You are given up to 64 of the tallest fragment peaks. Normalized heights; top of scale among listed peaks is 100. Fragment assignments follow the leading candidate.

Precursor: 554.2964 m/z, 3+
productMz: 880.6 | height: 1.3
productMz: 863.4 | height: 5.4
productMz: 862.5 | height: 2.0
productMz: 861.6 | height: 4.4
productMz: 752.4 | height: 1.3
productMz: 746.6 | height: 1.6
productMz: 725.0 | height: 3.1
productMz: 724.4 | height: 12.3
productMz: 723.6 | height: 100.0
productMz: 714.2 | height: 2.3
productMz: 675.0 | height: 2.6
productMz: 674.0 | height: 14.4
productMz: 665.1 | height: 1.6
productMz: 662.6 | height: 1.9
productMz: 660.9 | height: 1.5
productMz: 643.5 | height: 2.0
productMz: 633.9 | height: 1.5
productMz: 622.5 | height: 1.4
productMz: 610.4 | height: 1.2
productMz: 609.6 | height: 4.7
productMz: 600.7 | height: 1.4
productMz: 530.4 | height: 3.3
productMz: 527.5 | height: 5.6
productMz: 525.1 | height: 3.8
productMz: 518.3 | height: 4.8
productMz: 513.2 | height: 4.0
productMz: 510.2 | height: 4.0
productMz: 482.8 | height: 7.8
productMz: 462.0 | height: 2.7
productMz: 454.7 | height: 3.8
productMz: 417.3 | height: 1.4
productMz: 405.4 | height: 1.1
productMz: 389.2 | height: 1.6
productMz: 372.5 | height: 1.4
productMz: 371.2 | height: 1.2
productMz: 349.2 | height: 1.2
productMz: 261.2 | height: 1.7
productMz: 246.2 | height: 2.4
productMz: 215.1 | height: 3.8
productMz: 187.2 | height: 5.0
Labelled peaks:
y_8	861.6
y_12²⁺	674.0
y_13²⁺ +V	723.6
b_2 +TI	215.1
a_2	187.2
y_8+i	862.5
Candidate: TIVEEVQ(deam)DGKVISSR
Confidence in the match: 0.85
Formula: C70H121N19O27 | Bond coverage: 3 of 14 | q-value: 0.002 | From protein: Keratin, type I cytoskeletal 17 (KRT17, Q04695) | Species: Homo sapiens

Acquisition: Taxon: Arabidopsis thaliana. Digestion protease: trypsin. Instrument: LTQ Orbitrap Velos. Expect fragment mass errors of up to 0.5 m/z.